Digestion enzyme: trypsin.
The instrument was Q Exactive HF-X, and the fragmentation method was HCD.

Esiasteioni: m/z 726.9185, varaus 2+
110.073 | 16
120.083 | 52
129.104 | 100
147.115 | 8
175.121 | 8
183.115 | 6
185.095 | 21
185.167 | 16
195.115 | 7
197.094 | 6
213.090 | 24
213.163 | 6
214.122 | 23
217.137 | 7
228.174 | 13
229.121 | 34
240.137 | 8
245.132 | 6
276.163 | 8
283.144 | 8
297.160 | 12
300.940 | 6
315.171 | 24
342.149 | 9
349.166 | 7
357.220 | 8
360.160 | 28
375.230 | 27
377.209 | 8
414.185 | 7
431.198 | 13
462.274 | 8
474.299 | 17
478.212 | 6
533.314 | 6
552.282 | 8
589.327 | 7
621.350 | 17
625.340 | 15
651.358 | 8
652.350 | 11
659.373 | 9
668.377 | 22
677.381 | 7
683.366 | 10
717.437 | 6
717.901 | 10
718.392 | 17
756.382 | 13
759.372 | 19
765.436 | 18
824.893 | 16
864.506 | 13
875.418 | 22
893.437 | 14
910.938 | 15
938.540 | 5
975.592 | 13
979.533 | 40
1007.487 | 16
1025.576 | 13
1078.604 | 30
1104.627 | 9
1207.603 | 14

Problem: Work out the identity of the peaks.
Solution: imm H at 110.07, b2-NH3+ at 197.09, b2+ at 214.12, y2-H2O+ at 229.12, b3-H2O+ at 297.16, b3+ at 315.17, y3-H2O+ at 357.22, y3+ at 375.23, y4+ at 474.30, y5+ at 589.33, b6+ at 652.35, b12-H2O++ at 659.37, b12++ at 668.38, y12++ at 677.38, b7+ at 765.44, b8+ at 864.51, y8+ at 938.54, b9+ at 979.53, y9+ at 1025.58, b10+ at 1078.60

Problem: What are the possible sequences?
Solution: VNTISHLVDVKEV
Assignment confidence: confident, 99%

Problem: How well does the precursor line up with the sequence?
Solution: Using the theoretical m/z of 726.9065, one obtains an error of +16.5 ppm.

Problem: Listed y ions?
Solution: y3, y4, y5, y8, y9 and y12.